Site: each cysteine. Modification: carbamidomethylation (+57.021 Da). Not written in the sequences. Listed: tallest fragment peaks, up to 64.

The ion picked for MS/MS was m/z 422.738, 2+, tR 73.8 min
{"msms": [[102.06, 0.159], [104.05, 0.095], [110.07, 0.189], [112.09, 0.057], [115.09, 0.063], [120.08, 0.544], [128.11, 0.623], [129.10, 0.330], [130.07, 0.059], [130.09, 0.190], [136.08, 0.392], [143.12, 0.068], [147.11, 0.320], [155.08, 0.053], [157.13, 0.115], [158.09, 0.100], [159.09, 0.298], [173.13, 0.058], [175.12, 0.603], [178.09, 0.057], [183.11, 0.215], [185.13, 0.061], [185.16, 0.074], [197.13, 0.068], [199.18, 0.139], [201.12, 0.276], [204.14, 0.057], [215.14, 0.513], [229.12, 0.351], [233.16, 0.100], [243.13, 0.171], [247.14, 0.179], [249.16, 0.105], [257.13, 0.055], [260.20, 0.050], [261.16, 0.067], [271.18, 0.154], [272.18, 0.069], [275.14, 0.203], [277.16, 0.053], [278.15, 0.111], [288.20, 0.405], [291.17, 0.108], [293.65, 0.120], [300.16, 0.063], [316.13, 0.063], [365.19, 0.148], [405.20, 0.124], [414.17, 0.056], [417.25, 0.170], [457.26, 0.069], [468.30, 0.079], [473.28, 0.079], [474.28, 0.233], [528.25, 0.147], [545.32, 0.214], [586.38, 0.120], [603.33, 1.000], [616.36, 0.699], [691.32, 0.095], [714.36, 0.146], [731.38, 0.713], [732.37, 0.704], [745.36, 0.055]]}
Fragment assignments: y1 (175.12); y2 (288.20); y3 (474.28); y4 (545.32); y5 (616.36); y6 (731.38); b2 (229.12); b3 (300.16); y1-NH3 (158.09); y2-NH3 (271.18); y3-NH3 (457.26); y6-NH3 (714.36); a2 (201.12); Imm-R-NH3 (112.09); Imm-W (159.09)
Rank 1: LN[+0.9840]AAWLR
Estimated confidence: confident, 99%
Also possible: none
Mods: deamidation on N2
Chemical formula: C39H61N11O10
Bonds covered: 6 of 6
Measured neutral mass: 843.461 Da
Order not shown by the fragments: none

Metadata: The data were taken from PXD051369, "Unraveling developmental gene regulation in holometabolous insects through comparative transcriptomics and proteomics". Biological source: Bombyx mori. Digestion protease: trypsin. Recorded with HCD fragmentation (instrument: Orbitrap Exploris 480).